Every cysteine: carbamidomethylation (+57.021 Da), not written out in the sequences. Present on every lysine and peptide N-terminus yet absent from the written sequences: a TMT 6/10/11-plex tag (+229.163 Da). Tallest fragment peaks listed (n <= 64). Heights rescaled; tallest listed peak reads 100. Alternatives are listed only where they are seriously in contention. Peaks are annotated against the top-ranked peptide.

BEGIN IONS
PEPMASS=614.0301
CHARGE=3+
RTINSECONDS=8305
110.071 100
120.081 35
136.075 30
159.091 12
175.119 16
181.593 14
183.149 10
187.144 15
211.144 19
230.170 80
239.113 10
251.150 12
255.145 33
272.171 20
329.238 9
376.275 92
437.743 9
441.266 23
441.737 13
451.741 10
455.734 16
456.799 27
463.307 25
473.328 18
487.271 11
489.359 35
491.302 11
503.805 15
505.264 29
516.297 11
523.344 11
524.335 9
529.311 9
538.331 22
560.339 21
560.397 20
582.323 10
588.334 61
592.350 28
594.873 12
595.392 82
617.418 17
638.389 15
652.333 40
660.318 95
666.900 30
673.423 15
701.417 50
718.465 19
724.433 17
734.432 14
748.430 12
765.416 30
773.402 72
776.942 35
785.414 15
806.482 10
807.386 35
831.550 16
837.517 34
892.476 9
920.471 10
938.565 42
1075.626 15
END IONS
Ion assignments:
| m/z | ion |
|---|---|
| 376.275 | y1 |
| 489.359 | y2 |
| 560.397 | y3 |
| 617.418 | y4 |
| 718.465 | y5 |
| 831.550 | y6 |
| 660.318 | b3 |
| 773.402 | b4 |
| 455.734 | b5^2 |
| 505.264 | b6^2 |
| 110.071 | H immonium |
| 159.091 | W immonium |
| 230.170 | cleaved tag |
First choice: WEDIHVITGALK (99%)
PTMs: only the fixed ones
Molecular formula: C80[13C]8H140N18[15N]2O22
Precursor mass error: +1.3 ppm
Backbone bonds with an ion: 9 of 11
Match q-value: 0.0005
Observed mass: 1839.068 Da
Likely co-fragmented peptide: GM[Oxidation]AFLHTLEPLIPR (3+), giving y1 175.119, y2 272.171, y5 595.392, b4 652.333, y6 724.433, b5 765.416, y7 837.517, y8 938.565, y9 1075.626

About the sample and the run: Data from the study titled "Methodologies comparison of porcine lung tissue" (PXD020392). Derived from Sus scrofa domesticus. The enzyme used for digestion was trypsin. Mass spectrometer Orbitrap Fusion Lumos, fragmentation HCD.